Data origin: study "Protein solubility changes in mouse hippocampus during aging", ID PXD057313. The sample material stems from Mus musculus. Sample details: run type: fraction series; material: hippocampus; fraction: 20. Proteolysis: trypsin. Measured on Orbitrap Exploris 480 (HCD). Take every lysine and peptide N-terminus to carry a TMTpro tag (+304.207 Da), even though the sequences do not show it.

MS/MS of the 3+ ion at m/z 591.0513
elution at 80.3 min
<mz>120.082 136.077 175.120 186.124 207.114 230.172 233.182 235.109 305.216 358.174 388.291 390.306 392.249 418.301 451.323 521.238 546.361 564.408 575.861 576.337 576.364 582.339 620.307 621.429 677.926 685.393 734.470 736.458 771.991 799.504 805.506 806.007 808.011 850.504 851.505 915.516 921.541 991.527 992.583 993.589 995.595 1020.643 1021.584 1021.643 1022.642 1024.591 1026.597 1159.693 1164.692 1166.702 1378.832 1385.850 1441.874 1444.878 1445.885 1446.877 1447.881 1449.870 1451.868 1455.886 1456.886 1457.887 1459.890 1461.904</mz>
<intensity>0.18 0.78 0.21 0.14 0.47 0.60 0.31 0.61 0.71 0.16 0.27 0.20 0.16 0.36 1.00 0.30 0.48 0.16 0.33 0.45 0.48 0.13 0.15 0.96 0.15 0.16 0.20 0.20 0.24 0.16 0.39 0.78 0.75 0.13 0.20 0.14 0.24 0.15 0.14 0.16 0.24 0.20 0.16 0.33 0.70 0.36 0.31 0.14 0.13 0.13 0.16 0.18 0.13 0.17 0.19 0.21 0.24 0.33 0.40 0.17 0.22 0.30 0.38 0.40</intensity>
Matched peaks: [(305.22, "intact tag"), (390.31, "a1"), (418.30, "b1"), (451.32, "y1"), (564.41, "y2"), (575.86, "b5++"), (621.43, "y3"), (736.46, "y4"), (850.50, "y5"), (921.54, "y6")]
Interpretation: LKANDGLK (almost certain)
Modifications: only the fixed ones | Molecular formula: C61[13C]21H142N14[15N]6O21 | Mass error: +7.7 ppm | Share of listed intensity explained: 22% | Cleavages seen: 7 of 7 | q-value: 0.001 | Order taken from the database: none